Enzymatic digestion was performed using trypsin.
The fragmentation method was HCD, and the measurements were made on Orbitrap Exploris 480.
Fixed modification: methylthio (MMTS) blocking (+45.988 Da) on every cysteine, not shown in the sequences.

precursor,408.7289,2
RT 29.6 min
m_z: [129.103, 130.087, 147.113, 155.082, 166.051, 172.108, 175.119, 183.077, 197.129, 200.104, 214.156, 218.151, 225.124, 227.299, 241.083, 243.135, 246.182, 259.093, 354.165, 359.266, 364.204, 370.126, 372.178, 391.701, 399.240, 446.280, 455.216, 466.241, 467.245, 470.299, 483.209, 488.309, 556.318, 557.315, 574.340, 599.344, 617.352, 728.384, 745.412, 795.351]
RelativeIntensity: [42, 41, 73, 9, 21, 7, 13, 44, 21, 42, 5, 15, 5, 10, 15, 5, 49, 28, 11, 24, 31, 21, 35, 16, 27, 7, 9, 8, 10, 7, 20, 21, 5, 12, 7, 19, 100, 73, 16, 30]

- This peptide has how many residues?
  Peptide length = 7 residues.

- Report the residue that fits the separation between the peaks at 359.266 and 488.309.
  A difference of 129.043 is observed; it matches glutamate (E), residue mass 129.043.

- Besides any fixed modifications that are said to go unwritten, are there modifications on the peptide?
  Nope.

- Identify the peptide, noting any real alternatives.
  AQEELVK
Estimated confidence: good, 90%
Runners-up: none close

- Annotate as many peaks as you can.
  129.103 y1-H2O+; 130.087 y1-NH3+; 147.113 y1+; 172.108 a2+; 183.077 b2-NH3+; 200.104 b2+; 225.124 internal-EL-H2O; 241.083 internal-EE-H2O; 243.135 internal-EL; 246.182 y2+; 259.093 internal-EE; 354.165 internal-EEL-H2O; 359.266 y3+; 364.204 y6-H2O++; 372.178 internal-EEL; 470.299 y4-H2O+; 488.309 y4+; 599.344 y5-H2O+; 617.352 y5+; 728.384 y6-NH3+; 745.412 y6+

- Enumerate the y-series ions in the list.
  y1, y2, y3, y4, y5 and y6.